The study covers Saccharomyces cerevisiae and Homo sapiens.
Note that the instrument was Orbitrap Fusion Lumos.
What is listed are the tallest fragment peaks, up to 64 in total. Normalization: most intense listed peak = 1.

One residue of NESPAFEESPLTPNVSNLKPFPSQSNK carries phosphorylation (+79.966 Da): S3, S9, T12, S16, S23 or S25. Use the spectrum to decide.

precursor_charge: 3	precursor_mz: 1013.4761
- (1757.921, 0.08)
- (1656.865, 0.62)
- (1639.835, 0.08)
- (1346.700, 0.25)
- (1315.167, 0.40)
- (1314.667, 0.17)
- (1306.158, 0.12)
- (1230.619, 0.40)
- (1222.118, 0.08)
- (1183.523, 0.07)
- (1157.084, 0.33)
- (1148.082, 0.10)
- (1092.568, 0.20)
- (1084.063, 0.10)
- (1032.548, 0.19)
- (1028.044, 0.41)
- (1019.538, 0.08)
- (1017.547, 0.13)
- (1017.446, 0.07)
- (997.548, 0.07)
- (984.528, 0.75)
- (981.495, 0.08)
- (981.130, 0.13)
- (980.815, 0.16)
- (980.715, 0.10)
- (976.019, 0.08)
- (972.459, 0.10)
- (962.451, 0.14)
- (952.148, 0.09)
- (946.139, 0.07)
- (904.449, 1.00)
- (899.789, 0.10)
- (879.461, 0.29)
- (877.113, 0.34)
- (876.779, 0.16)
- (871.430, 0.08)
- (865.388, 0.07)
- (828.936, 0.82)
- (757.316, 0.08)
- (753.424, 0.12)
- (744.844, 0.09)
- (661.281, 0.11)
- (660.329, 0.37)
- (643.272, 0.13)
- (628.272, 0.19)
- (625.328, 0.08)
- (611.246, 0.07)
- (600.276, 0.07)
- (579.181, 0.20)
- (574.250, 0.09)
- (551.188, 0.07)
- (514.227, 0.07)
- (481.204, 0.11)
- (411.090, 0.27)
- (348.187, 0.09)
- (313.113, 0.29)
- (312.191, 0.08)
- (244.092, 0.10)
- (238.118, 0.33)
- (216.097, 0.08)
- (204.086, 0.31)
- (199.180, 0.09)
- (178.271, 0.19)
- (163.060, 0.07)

The modification must be on S3, not on S9, to fit y19²⁺ at 1028.044, y21²⁺ at 1157.084 and y22²⁺ at 1230.619. y18²⁺ at 984.528, y19²⁺ at 1028.044 and y22²⁺ at 1230.619 can be explained by S3 but not by T12. S3 fits y15²⁺ at 828.936, y18²⁺ at 984.528 and y15 at 1656.865; the alternative, S16, fails to. The modification resides on S3; written in full, NES(+79.97)PAFEESPLTPNVSNLKPFPSQSNK.

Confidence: very high
Annotation: 216.097 is a2, 244.092 is b2, 312.191 is int PLT, 313.113 is b3-H3PO4, 348.187 is y3, 411.090 is b3, 481.204 is b5-H3PO4, 514.227 is int PSQSN, 551.188 is a5, 574.250 is int PAFEE, 579.181 is b5, 625.328 is int PNVSNL, 628.272 is b6-H3PO4, 660.329 is y6, 661.281 is int PAFEES, 757.316 is b7-H3PO4, 828.936 is y15²⁺, 876.779 is y24³⁺, 877.113 is y24³⁺ 13C, 879.461 is y16²⁺, 904.449 is y8, 976.019 is y18-NH3²⁺, 980.815 is prec-H3PO4³⁺, 984.528 is y18²⁺, 1019.538 is y19-NH3²⁺, 1028.044 is y19²⁺, 1032.548 is y9, 1092.568 is y20²⁺, 1148.082 is y21-H2O²⁺, 1157.084 is y21²⁺, 1183.523 is b11-H3PO4, 1222.118 is y22-NH3²⁺, 1230.619 is y22²⁺, 1306.158 is y24-NH3²⁺, 1314.667 is y24²⁺, 1315.167 is y24²⁺ 13C, 1346.700 is y12, 1639.835 is y15-NH3, 1656.865 is y15, 1757.921 is y16